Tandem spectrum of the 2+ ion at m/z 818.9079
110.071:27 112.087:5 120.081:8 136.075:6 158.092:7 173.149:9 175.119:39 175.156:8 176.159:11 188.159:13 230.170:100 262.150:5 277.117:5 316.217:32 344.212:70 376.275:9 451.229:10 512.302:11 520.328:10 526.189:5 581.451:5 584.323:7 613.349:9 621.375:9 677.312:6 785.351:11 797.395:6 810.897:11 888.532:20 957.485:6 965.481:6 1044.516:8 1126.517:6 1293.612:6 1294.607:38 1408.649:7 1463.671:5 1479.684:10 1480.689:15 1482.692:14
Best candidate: [TMT6plex]-NPATTNQTEFER (fairly high)
Calculated mass: 1635.8056 Da
Precursor error: -2.6 ppm
Backbone bonds with an ion: 5 of 11
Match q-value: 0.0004
Organism: Mus musculus
Measured neutral mass: 1635.801 Da
Assigned peaks: 230.170: intact tag, 344.212: b1, 175.119: y1, 316.217: a1, 512.302: b3, 451.229: y3, 613.349: b4, 120.081: immonium F, 158.092: y1-NH3, 1293.612: y11, 112.087: immonium R-NH3

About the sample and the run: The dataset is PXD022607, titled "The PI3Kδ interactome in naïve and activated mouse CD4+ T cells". Sample source (organism): Mus musculus. Conditions of this sample: material: CD4+ T cell blasts; extract: streptavidin affinity purification; mixed: p110δ-AviTag vs control pull-down, unstimulated vs TCR-stimulated. Protein digestion was performed with trypsin. For these measurements the instrument was Q Exactive Plus and fragmentation was done by HCD.